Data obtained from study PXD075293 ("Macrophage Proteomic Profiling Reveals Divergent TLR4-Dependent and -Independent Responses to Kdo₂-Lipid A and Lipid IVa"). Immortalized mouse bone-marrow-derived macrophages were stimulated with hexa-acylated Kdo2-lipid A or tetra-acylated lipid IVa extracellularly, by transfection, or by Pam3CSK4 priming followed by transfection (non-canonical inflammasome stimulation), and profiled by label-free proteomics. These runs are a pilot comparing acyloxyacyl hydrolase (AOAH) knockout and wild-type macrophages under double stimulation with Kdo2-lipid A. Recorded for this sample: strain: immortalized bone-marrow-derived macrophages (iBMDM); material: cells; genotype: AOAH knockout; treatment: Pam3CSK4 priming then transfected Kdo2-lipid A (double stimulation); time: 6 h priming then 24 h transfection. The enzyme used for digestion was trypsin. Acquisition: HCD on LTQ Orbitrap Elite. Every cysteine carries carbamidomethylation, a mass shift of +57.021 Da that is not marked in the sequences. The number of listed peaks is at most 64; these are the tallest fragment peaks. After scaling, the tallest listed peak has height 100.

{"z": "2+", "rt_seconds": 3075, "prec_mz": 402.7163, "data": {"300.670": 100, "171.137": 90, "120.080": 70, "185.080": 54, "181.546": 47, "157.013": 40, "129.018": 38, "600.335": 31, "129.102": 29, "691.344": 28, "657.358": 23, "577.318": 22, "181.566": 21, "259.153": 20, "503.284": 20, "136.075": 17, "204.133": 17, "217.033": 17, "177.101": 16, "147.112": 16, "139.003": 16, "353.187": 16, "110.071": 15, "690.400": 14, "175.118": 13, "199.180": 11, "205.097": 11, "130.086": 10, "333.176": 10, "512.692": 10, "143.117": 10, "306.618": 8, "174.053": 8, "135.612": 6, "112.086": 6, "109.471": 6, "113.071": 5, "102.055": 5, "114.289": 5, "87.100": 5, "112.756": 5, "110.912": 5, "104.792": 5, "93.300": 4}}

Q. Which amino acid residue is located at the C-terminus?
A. K (lysine).

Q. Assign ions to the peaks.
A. 147.112 [y1], 204.133 [y2], 333.176 [y3], 503.284 [y5], 600.335 [y6], 300.670 [y6++], 657.358 [y7], 205.097 [b2], 129.102 [y1-H2O], 130.086 [y1-NH3], 177.101 [a2], 102.055 [immonium E], 120.080 [immonium F]

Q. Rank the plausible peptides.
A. FGPGIEGK
Conf.: very strong, 99%

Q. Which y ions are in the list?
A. y1, y2, y3, y5, y6 and y7.

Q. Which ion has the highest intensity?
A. mz=300.670; ion=y6++; description=the last 6 residues (PGIEGK), charge 2+

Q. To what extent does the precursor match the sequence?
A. A theoretical m/z of 402.7162 puts the error at +0.4 ppm.

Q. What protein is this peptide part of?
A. Filamin-B (Flnb, Q80X90), residues 1234 to 1241.